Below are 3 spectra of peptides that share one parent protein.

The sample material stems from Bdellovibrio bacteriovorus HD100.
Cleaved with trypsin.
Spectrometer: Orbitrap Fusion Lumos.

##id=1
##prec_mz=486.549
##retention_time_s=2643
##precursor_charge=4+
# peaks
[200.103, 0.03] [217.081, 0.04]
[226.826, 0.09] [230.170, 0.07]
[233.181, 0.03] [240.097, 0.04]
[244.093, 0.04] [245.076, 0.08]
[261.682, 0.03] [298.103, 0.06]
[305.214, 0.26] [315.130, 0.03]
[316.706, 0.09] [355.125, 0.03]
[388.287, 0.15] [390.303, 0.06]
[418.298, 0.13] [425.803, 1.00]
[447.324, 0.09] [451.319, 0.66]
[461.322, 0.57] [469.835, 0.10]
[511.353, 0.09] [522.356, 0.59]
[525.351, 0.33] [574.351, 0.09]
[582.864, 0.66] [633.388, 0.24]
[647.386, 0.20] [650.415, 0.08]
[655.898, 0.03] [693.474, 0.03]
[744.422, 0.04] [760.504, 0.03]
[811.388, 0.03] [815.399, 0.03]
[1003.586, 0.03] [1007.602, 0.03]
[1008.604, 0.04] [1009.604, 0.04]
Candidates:
1. [+304.2071]-LK[+304.2071]AQDEQAK[+304.2071] (firm)
Peak annotations:
200.103  int. AQ
217.081  int. DE-CO
244.093  int. QD
245.076  int. DE
261.682  y(2)++
305.214  intact tag
315.130  int. AQD
390.303  a(1)
418.298  b(1)
425.803  b(2)++
451.319  y(1)
461.322  b(3)++
522.356  y(2)
525.351  b(4)++
574.351  b(5)-NH3++
582.864  b(5)++
633.388  y(3)-NH3
647.386  b(6)++
650.415  y(3)

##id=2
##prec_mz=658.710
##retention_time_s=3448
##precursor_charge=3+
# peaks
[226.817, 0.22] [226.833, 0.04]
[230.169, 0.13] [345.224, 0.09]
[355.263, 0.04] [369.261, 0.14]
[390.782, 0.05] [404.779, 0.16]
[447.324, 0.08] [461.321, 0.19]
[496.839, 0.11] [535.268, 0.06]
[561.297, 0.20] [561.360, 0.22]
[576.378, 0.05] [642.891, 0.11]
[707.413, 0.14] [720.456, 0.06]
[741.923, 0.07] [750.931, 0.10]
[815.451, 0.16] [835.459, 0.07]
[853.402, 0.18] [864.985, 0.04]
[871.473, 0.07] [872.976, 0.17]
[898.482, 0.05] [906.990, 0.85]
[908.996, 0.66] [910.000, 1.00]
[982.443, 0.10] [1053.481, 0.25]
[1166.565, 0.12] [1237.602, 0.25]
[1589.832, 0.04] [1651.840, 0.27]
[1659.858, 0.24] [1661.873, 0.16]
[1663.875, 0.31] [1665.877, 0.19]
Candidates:
1. [+304.2071]-K[+304.2071]AIAEYESEVAR (firm)
Peak annotations:
345.224  y(3)
369.261  b(1)++
404.779  b(2)++
461.321  b(3)++
496.839  b(4)++
561.297  y(5)
561.360  b(5)++
642.891  b(6)++
707.413  b(7)++
741.923  b(8)-H2O++
750.931  b(8)++
815.451  b(9)++
853.402  y(7)
864.985  b(10)++
982.443  y(8)
1053.481  y(9)
1166.565  y(10)
1237.602  y(11)

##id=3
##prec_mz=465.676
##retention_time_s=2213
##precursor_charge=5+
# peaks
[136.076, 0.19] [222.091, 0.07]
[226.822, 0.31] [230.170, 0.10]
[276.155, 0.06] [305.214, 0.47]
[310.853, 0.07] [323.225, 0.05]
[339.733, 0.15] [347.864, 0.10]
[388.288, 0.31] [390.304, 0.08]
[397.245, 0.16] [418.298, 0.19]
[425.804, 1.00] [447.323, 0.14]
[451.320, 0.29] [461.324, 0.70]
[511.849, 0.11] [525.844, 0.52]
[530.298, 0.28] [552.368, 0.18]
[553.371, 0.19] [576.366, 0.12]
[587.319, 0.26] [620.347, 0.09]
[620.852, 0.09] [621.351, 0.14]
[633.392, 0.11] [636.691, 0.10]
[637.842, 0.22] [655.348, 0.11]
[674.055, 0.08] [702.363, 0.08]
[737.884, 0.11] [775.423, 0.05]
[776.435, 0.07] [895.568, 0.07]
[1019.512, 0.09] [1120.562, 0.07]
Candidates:
1. [+304.2071]-LK[+304.2071]AETNEHDRAK[+304.2071] (firm)
Peak annotations:
226.822  y(3)+++
305.214  intact tag
310.853  y(5)+++
339.733  y(3)++
390.304  a(1)
397.245  y(4)++
418.298  b(1)
425.804  b(2)++
451.320  y(1)
461.324  b(3)++
525.844  b(4)++
530.298  y(6)++
576.366  b(5)++
587.319  y(7)++
633.392  b(6)++
637.842  y(8)++
702.363  y(9)++
737.884  y(10)++

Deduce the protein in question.
Uncharacterized protein (Bd2697, Q6MJS2).

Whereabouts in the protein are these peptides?
LKAETNEHDRAK (105-116), LKAQDEQAK (242-250), KAIAEYESEVAR (325-336).

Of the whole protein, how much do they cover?
8% of the sequence (33 out of 407 residues).